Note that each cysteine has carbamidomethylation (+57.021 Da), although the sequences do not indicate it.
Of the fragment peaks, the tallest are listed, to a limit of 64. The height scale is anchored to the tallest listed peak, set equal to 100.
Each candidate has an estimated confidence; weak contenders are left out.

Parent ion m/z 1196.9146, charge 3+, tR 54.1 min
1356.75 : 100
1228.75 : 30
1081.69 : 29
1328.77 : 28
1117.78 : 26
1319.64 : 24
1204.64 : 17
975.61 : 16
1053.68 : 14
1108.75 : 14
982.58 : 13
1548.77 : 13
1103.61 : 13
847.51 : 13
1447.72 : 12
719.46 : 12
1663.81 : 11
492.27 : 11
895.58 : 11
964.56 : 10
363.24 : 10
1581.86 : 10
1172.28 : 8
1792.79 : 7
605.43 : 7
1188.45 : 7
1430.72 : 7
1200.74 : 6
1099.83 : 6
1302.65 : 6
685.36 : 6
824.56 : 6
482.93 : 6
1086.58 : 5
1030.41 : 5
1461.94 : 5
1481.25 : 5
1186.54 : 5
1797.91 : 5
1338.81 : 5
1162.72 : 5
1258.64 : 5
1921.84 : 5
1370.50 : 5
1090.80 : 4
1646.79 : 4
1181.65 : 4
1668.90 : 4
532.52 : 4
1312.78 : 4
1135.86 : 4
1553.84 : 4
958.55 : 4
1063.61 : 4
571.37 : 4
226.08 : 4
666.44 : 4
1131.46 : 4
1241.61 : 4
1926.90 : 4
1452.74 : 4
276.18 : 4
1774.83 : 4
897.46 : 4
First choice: RLLGPESAASVFQPQSEENTQDTQQQNLESTR 99%
Mods: none; Chemical formula: C148H238N46O58; Matched intensity: 73%; Bonds covered: 23 of 31; Observed mass: 3587.722 Da
Fragment annotation:
| m/z | ion |
|---|---|
| 276.18 | y2 |
| 363.24 | y3 |
| 492.27 | y4 |
| 605.43 | y5 |
| 666.44 | b6 |
| 719.46 | y6 |
| 824.56 | b8 |
| 847.51 | y7 |
| 895.58 | b9 |
| 958.55 | y8-NH3 |
| 975.61 | y8 |
| 982.58 | b10 |
| 1053.68 | a11 |
| 1063.61 | b11-H2O |
| 1081.69 | b11 |
| 1086.58 | y9-NH3 |
| 1103.61 | y9 |
| 1108.75 | y19-NH3^2 |
| 1135.86 | b21^2 |
| 1186.54 | y10-H2O |
| 1200.74 | a12 |
| 1204.64 | y10 |
| 1228.75 | b12 |
| 1302.65 | y11-NH3 |
| 1319.64 | y11 |
| 1328.77 | a13 |
| 1356.75 | b13 |
| 1430.72 | y12-NH3 |
| 1447.72 | y12 |
| 1548.77 | y13 |
| 1553.84 | a15 |
| 1581.86 | b15 |
| 1668.90 | b16 |
| 1774.83 | y15-NH3 |
| 1797.91 | b17 |
| 1926.90 | b18 |

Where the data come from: Taxon: Pogona vitticeps. Protease used: trypsin. The mass spectrometer used for acquisition was Orbitrap Fusion Lumos. Low-resolution MS/MS; allow 0.5 m/z on fragment masses.